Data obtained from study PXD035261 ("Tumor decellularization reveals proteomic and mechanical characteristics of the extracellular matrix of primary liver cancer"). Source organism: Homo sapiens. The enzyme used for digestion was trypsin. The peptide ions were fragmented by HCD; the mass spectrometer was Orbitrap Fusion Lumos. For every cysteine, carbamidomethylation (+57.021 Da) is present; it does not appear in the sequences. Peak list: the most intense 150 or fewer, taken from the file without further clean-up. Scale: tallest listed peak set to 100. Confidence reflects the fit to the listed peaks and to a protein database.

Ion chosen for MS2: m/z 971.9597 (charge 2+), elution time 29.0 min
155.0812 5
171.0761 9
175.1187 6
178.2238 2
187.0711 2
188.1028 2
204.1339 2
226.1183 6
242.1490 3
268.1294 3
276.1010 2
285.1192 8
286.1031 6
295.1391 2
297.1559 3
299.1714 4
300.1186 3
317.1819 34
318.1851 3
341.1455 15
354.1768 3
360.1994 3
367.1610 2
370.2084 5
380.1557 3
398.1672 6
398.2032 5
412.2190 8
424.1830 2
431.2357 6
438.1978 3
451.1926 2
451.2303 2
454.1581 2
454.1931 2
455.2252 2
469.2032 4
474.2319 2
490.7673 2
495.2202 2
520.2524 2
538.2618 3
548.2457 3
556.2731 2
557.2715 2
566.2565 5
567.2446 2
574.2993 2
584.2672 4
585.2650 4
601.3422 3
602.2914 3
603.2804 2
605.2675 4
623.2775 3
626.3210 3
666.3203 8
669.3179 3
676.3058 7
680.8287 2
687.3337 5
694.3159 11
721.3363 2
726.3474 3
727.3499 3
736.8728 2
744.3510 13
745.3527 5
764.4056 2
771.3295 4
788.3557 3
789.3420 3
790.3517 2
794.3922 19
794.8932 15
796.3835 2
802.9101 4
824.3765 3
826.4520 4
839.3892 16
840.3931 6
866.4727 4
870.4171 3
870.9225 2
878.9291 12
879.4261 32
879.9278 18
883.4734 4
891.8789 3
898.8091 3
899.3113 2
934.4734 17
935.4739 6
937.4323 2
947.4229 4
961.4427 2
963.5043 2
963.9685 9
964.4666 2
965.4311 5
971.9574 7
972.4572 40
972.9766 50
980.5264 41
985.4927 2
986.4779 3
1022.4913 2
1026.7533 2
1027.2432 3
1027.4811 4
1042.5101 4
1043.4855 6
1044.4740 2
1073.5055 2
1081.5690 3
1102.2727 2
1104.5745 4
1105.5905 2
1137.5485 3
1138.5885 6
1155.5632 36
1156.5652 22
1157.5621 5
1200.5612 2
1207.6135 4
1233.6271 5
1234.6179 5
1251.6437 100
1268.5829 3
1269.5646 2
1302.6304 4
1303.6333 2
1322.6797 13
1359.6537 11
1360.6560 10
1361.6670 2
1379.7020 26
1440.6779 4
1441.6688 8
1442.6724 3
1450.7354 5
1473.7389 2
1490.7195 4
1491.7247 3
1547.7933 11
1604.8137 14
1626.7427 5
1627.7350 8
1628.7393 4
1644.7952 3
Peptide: GEP[Oxidation]GNIGFP[Oxidation]GP[Oxidation]KGPTGDP[Oxidation]GK (70%)
Precursor neutral mass: 1941.905 Da
Peak identities: 187.0711 -> b2, 204.1339 -> y2, 285.1192 -> P[Oxidation]GN internal, 286.1031 -> GDP[Oxidation] internal, 299.1714 -> y3-H2O, 300.1186 -> b3, 317.1819 -> y3, 318.1851 -> y3 isotope, 398.2032 -> P[Oxidation]GNI internal, 412.2190 -> P[Oxidation]GP[Oxidation]K internal, 454.1581 -> b5-NH3, 455.2252 -> P[Oxidation]GNIG internal, 556.2731 -> a6, 566.2565 -> b6-H2O, 567.2446 -> b6-NH3, 584.2672 -> b6, 602.2914 -> P[Oxidation]GNIGF internal, 623.2775 -> b7-H2O, 669.3179 -> y7-H2O, 687.3337 -> y7, 726.3474 -> y8-H2O, 736.8728 -> y15²⁺, 744.3510 -> y8, 745.3527 -> y8 isotope, 771.3295 -> b8-NH3, 788.3557 -> b8, 870.4171 -> y18-NH3²⁺, 870.9225 -> y18-NH3²⁺ isotope, 878.9291 -> y18²⁺, 971.9574 -> parent²⁺, 985.4927 -> y10, 1042.5101 -> y11, 1137.5485 -> y12-H2O, 1155.5632 -> y12, 1156.5652 -> y12 isotope, 1157.5621 -> y12 2nd isotope, 1302.6304 -> y13, 1303.6333 -> y13 isotope, 1359.6537 -> y14, 1360.6560 -> y14 isotope, 1361.6670 -> y14 2nd isotope, 1626.7427 -> b17, 1627.7350 -> b17 isotope, 1628.7393 -> b17 2nd isotope